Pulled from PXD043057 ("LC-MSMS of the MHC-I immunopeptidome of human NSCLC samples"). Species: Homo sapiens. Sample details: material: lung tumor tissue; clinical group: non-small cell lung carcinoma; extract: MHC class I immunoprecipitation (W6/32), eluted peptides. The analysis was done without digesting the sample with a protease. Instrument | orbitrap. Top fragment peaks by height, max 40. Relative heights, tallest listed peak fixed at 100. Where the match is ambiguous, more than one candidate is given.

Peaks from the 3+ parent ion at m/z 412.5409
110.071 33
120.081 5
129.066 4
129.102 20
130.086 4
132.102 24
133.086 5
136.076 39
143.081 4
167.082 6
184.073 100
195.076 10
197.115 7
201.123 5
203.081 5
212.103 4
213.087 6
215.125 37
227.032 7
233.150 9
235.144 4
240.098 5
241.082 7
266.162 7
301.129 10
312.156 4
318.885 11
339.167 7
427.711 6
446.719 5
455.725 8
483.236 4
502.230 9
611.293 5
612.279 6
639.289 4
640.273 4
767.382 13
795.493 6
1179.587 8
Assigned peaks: 136.076 = immonium Y, 110.071 = immonium H, 132.102 = y1, 767.382 = b6-H2O, 233.150 = y2, 502.230 = b8++, 241.082 = b2-NH3, 339.167 = b3-H2O, 427.711 = b7-H2O++, 240.098 = b2-H2O, 639.289 = b5-H2O, 640.273 = b5-NH3
Candidate sequences:
1) QEVYHKSMTL - 0.60
2) none of these - 0.40
Neutral mass: 1234.601 Da